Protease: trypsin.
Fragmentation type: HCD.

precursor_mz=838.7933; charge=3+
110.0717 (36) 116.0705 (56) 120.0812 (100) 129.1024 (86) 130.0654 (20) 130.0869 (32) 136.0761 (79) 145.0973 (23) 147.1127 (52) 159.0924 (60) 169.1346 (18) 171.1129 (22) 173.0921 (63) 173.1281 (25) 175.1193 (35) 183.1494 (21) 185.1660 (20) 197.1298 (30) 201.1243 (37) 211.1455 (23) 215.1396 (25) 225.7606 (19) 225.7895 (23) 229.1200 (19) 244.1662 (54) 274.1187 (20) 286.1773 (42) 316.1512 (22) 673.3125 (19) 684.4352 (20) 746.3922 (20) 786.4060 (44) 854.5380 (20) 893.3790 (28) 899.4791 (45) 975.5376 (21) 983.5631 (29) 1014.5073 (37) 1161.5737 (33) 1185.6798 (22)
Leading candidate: TALVDAASVSSLLTTTEAVVVELPK
Probability: 0.90
Competing matches: none in contention
PTMs: none | Precursor error: -10.3 ppm | Bond coverage: 8 of 24
Fragment matches:
- y1-H2O, 129.10
- y1-NH3, 130.09
- a2, 145.10
- y1, 147.11
- b2, 173.09
- y2, 244.17
- b3, 286.18
- y6, 684.44
- y8, 854.54
- y9, 983.56
- y11, 1185.68